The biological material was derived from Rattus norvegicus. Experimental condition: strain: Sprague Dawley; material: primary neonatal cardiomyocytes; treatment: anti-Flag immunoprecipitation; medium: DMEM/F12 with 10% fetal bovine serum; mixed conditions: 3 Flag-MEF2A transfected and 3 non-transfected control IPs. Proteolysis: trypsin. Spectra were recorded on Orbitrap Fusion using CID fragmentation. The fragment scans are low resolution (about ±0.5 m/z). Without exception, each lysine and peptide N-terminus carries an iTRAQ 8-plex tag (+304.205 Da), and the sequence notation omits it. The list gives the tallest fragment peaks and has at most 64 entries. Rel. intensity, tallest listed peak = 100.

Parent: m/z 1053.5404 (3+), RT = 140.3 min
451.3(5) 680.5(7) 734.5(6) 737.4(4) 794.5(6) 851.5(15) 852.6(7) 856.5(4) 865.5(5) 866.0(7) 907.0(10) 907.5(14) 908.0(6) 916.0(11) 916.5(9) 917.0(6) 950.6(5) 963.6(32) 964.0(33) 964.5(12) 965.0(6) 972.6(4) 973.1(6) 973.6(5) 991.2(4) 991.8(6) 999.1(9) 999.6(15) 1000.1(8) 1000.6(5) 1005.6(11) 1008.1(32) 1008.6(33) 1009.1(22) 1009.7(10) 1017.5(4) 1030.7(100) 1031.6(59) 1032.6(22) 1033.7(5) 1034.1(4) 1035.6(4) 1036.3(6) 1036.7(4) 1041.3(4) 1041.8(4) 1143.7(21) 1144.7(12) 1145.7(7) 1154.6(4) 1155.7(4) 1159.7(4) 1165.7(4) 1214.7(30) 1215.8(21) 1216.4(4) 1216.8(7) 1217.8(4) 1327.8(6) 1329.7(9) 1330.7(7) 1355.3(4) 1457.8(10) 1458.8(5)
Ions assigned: 451.3 is y3; 680.5 is b5; 734.5 is y6; 737.4 is b6; 794.5 is b7; 851.5 is b8; 852.6 is b8 isotope; 866.0 is b18²⁺; 907.5 is b19-H2O²⁺; 916.5 is b19²⁺ or y8-NH3; 964.0 is b20-H2O²⁺; 973.1 is b20²⁺; 999.6 is b21-H2O²⁺; 1005.6 is b10; 1008.6 is b21²⁺; 1030.7 is y9; 1031.6 is y9 isotope; 1143.7 is y10; 1144.7 is y10 isotope; 1154.6 is y23²⁺; 1159.7 is b12; 1214.7 is y11; 1215.8 is y11 isotope; 1327.8 is y12; 1329.7 is b14; 1330.7 is b14 isotope
Possible identities:
1) GGGGFGGGPGPGGLQ(deam)SGQTIALPAQGLIEFR [0.15]
2) GGGGFGGGPGPGGLQSGQ(deam)TIALPAQGLIEFR [0.15]
3) something unlisted [0.70]
The site of the modification is ambiguous.